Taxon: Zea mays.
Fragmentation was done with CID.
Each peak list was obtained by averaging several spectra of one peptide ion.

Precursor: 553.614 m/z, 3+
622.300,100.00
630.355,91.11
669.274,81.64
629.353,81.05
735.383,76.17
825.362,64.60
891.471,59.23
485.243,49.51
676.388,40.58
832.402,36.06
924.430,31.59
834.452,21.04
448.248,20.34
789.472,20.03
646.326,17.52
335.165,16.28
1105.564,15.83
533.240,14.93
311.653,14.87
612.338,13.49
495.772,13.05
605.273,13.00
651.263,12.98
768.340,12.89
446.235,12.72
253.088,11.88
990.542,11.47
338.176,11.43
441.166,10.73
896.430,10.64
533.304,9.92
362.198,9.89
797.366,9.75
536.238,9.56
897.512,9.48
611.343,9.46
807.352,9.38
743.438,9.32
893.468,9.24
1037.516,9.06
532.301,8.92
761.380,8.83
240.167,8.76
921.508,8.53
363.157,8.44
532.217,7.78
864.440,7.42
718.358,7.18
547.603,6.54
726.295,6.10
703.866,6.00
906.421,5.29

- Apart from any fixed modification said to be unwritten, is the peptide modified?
  No.

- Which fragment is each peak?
  622.300 (y4), 669.274 (b6), 735.383 (y5), 825.362 (b8), 891.471 (y7), 485.243 (y3), 924.430 (b9), 834.452 (y6), 1105.564 (y9), 311.653 (y4++), 495.772 (y8++), 605.273 (y4-NH3), 651.263 (b6-H2O), 768.340 (b7), 446.235 (y7++), 253.088 (b2), 990.542 (y8), 338.176 (y2), 441.166 (b4), 896.430 (a9), 797.366 (a8), 536.238 (b5-H2O), 807.352 (b8-H2O), 1037.516 (b10), 761.380 (y13++), 718.358 (y5-NH3), 547.603 (precursor-H2O+++), 703.866 (y12++), 906.421 (b9-H2O)

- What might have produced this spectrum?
  HDTSLDVGVIHFYR
ID confidence: 99%
Also possible: nothing close

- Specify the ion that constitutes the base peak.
  Identity of m/z 622.300: y4 - the last 4 residues (HFYR), charge 1+.

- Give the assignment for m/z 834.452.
  The ion y6 gives the peak at m/z 834.452; it corresponds to the last 6 residues (VIHFYR), charge 1+.